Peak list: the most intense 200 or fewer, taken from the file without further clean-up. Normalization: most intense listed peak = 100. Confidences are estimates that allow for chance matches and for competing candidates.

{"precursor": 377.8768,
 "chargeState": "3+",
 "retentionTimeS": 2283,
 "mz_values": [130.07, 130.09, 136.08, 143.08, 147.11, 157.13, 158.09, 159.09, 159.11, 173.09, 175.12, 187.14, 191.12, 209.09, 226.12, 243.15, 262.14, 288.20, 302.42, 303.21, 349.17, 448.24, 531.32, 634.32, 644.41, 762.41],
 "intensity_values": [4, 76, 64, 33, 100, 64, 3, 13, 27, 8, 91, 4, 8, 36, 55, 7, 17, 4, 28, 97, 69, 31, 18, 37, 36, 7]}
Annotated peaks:
y1 147.11
y2 262.14
y3 349.17
y4 448.24
y5 634.32
y6 762.41
b2 143.08
y1-NH3 130.09
int NK 243.15
immonium W 159.09
Proposed sequence: AAINKWVSN(+0.98)K
Estimated confidence: near certain, 99%
Close rivals: nothing close
Formula: C51H82N14O15
Theoretical neutral mass: 1130.6084 Da
Precursor error: +0.1 ppm
Explained intensity: 42%

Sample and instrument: The specimen is from Homo sapiens. Recorded for this sample: material: archaeological dental calculus. The sample was digested using trypsin. Note that the instrument was Q Exactive.